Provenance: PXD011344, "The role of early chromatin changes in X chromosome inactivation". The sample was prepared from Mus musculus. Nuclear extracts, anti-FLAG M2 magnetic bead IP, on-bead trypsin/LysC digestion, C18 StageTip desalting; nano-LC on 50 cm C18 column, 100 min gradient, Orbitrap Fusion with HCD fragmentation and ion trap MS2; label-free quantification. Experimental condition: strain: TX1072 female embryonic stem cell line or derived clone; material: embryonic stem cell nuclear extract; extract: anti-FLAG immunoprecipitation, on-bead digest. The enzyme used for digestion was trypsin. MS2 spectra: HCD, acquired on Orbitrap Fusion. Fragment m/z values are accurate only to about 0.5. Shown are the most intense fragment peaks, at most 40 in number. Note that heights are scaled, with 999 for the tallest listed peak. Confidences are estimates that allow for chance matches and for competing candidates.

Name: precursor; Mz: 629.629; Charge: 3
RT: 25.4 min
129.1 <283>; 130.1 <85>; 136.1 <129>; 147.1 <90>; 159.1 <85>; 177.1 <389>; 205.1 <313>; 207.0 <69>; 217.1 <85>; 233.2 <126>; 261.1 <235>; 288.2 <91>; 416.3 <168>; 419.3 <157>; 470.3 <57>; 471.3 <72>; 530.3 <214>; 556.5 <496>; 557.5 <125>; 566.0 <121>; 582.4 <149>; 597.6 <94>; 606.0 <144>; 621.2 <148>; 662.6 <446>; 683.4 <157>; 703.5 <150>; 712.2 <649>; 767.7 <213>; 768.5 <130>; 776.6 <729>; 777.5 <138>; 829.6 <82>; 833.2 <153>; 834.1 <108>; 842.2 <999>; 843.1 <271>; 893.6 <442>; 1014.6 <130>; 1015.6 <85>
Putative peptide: TCMEVLRENQTYGTNK
Certainty: 0.99
Molecular formula: C77H127N23O28S2
Theoretical neutral mass: 1885.8662 Da
Intensity explained: 62%
Bond coverage: 11 of 15
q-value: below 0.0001
Precursor neutral mass: 1885.865 Da
Order not fixed by the main ion series: R7-Q10, G13-T14
Labelled peaks:
129.1 <283> [y1-H2O]; 130.1 <85> [unknown]; 136.1 <129> [Y immonium]; 147.1 <90> [y1]; 159.1 <85> [unknown]; 177.1 <389> [a2]; 205.1 <313> [b2]; 207.0 <69> [unknown]; 217.1 <85> [unknown]; 233.2 <126> [unknown]; 261.1 <235> [y2]; 288.2 <91> [unknown]; 416.3 <168> [unknown]; 419.3 <157> [y4]; 470.3 <57> [unknown]; 471.3 <72> [unknown]; 530.3 <214> [unknown]; 556.5 <496> [unknown]; 557.5 <125> [unknown]; 566.0 <121> [unknown]; 582.4 <149> [y5]; 597.6 <94> [unknown]; 606.0 <144> [y10++]; 621.2 <148> [unknown]; 662.6 <446> [y11++]; 683.4 <157> [y6]; 703.5 <150> [unknown]; 712.2 <649> [y12++]; 767.7 <213> [unknown]; 768.5 <130> [unknown]; 776.6 <729> [y13++]; 777.5 <138> [unknown]; 829.6 <82> [unknown]; 833.2 <153> [b7 or y14-H2O++]; 834.1 <108> [unknown]; 842.2 <999> [y14++]; 843.1 <271> [unknown]; 893.6 <442> [y15++]; 1014.6 <130> [unknown]; 1015.6 <85> [unknown]